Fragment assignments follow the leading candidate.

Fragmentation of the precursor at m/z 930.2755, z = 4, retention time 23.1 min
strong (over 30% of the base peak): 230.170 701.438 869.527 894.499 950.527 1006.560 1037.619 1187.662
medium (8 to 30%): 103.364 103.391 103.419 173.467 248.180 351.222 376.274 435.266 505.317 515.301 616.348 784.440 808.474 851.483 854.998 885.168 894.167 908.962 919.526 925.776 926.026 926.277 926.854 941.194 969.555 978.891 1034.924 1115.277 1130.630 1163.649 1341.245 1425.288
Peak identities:
  894.499 b18(3+)
  950.527 b20(3+)
  869.527 y6
  701.438 y4
  1037.619 y8
  1006.560 b22(3+)
  230.170 tag ion
  926.277 prec-NH3(4+) isotope
  926.026 prec-NH3(4+)
  851.483 b17(3+)
  926.854 b19(3+)
  376.274 y1
  351.222 y4(2+)
  1341.245 b18(2+)
  925.776 prec-H2O(4+)
  616.348 b4
  1425.288 b20(2+)
  784.440 b6
  515.301 b3
  435.266 y6(2+)
  505.317 y2
  1034.924 y22(3+)
  808.474 b16(3+)
  854.998 b12(2+)
  978.891 y20(3+)
  1130.630 y25(3+)
Rank 1: [+229.1629]-VGETPAPVEELK[+229.1629]VEK[+229.1629]EEEPAPAPVEK[+229.1629]
ID confidence: 99%
Other contenders: -
Modifications: a TMT 6/10/11-plex tag on the N-terminus, a TMT 6/10/11-plex tag on K12, a TMT 6/10/11-plex tag on K15 and a TMT 6/10/11-plex tag on K26
Elemental formula: C156[13C]16H281N33[15N]4O52
Calculated mass: 3717.0899 Da
Precursor mass error: -4.6 ppm
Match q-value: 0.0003
Protein: Uncharacterized protein (CTHT_0052820, G0SDS5)
Location: 2408-2433

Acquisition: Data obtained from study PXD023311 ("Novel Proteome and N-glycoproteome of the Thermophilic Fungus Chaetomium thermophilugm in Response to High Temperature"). Sample origin: Thermochaetoides thermophila. Sample conditions: strain: CGMCC 3.17990; material: mycelium; medium: CCM medium; time: 3 days growth; temperature: 30, 50 and 55 °C mixed in one TMT set; fraction: 7. The protein sample was treated with trypsin for digestion. Measured on Q Exactive Plus (HCD).